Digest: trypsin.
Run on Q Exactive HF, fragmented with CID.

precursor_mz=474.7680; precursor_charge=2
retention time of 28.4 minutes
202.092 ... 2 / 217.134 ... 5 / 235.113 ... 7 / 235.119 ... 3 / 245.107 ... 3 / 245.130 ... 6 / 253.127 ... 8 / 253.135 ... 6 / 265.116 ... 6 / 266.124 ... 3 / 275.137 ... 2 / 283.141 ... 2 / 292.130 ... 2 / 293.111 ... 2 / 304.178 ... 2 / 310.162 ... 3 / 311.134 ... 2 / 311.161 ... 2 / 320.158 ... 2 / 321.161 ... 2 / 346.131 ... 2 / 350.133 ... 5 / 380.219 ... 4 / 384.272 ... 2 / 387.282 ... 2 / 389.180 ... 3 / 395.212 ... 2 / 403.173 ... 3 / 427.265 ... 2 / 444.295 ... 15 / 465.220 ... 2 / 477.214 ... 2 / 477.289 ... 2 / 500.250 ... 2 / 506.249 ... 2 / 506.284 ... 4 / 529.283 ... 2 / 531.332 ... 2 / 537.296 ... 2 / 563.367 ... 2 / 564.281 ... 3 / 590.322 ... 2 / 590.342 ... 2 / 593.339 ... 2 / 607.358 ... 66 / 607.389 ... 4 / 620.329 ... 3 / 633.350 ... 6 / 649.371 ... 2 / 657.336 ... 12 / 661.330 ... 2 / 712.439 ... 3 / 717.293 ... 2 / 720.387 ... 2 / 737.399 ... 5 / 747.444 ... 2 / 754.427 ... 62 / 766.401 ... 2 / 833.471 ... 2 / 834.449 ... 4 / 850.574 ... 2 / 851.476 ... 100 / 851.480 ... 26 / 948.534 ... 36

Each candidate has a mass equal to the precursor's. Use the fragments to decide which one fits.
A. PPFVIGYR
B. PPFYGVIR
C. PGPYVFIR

B, namely PPFYGVIR. Matched b and y ions: 4 for A, 6 for B and 2 for C.

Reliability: near certain, 99%
Interpreted peaks: 217.13 int PF-CO; 245.13 int PF; 304.18 y5^2; 320.16 int YGV; 427.27 y4-NH3; 444.30 y4; 564.28 int PFYGV; 590.32 y5-NH3; 607.36 y5; 661.33 b6; 737.40 y6-NH3; 754.43 y6; 834.45 y7-NH3; 851.48 y7; 948.53 prec